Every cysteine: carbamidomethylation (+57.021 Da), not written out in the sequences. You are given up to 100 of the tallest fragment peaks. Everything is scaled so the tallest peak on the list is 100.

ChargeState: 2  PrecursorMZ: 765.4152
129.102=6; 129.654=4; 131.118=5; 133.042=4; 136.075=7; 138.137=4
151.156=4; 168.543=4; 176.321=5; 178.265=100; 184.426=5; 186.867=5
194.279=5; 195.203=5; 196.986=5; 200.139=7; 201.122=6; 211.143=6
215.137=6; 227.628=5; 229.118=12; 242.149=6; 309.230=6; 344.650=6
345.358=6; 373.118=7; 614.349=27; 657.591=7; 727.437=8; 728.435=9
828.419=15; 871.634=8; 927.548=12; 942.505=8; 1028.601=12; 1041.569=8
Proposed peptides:
1. LDLCTTVLPQIEK, probability 0.90
PTMs: only the fixed ones
Molecular formula: C67H116N16O22S
Intensity explained: 24%
Protein: Katanin p80 WD40 repeat-containing subunit B1 (KATNB1, A0A096NIW4)
Residues the ladder does not order: L1-D2, L3-C4, T6-V7, P9-K13
Fragment matches:
  614.35 y5+
  727.44 y6+
  927.55 y8+
  1028.60 y9+
  229.12 b2+
  129.10 y1-H2O+
  201.12 a2+
  133.04 imm(C(cam))

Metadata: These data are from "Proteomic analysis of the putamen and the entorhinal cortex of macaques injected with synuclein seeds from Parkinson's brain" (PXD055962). The protein sample was treated with trypsin for digestion. Spectra were recorded on Orbitrap Fusion Lumos using HCD fragmentation.